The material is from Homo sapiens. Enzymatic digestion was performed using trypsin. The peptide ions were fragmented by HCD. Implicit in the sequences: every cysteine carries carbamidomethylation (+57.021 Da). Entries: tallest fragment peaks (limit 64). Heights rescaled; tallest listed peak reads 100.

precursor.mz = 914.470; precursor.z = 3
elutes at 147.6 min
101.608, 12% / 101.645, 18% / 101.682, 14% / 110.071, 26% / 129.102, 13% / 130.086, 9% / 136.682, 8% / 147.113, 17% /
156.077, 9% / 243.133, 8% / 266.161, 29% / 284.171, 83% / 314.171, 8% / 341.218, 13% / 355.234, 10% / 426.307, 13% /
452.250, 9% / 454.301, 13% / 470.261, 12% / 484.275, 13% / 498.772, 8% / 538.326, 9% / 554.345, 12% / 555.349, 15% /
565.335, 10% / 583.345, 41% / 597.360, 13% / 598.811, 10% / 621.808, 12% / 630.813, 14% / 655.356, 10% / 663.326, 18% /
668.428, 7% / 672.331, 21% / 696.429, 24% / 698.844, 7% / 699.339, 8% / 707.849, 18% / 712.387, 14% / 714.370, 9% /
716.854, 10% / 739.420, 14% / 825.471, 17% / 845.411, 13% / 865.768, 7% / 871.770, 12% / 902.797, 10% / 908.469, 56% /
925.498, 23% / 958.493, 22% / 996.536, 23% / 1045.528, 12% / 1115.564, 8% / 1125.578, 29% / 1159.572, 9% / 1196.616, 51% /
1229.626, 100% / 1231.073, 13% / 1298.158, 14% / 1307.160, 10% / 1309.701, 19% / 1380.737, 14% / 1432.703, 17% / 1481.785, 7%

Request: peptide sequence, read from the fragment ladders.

Since the precursor at m/z 914.470 has charge 3+, its neutral mass is 2740.388 Da.

y ions read from the C-terminal end; the starting point is water plus a proton (19.018):
y1 147.113: +128.095 = K
y2 284.171: +137.058 = H
y? 739.420: +455.249 = an open gap
y? 925.498: +186.078 = W
y? 996.536: +71.038 = A
y? 1125.578: +129.042 = E
y? 1196.616: +71.038 = A
y? 1309.701: +113.085 = L/I
y? 1380.737: +71.036 = A
y? 1481.785: +101.048 = T
Between the last y ion and the whole peptide (MH+): 1259.61 = an open gap

For the b series, read from the N-terminus and start from a proton (1.007):
b? 554.345: +553.338 = an open gap
b? 714.370: +160.025 = C(+57.02)
b? 845.411: +131.041 = M
b? 958.493: +113.082 = L/I
b? 1045.528: +87.035 = S
b? 1159.572: +114.044 = N
b? 1432.703: +273.131 = a gap, perhaps C(+57.02) + L/I, or S + W

From b 1159.572, y 1481.785 and the neutral mass: 101.05 = T

These steps get as far as [gap 553.338]CMLSNTTALAEAW[gap 455.249]HK, leaving the gaps open. L = Leu or Ile.

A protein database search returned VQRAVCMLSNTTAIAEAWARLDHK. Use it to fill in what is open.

553.338 = VQRAV (calculated 553.334)
455.249 = ARLD (calculated 455.249)
Its calculated mass is 2740.390 Da, and the precursor gives 2740.388.

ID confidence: 0.99
Assignments: 110.071 [Imm-H] | 129.102 [y1-H2O] | 130.086 [y1-NH3] | 147.113 [y1] | 266.161 [y2-H2O] | 284.171 [y2] | 314.171 [int IAE] | 498.772 [y8 2+] | 554.345 [b5] | 598.811 [y10 2+] | 621.808 [b11-H2O 2+] | 630.813 [b11 2+] | 655.356 [y11 2+] | 672.331 [b12-H2O 2+] | 707.849 [b13-H2O 2+] | 714.370 [b6] | 716.854 [b13 2+] | 739.420 [y6] | 845.411 [b7] | 908.469 [parent-H2O 3+] | 925.498 [y7] | 958.493 [b8] | 996.536 [y8] | 1045.528 [b9] | 1115.564 [b20 2+] | 1125.578 [y9] | 1159.572 [b10] | 1196.616 [y10] | 1229.626 [b22 2+] | 1298.158 [b23 2+] | 1309.701 [y11] | 1380.737 [y12] | 1432.703 [b13] | 1481.785 [y13]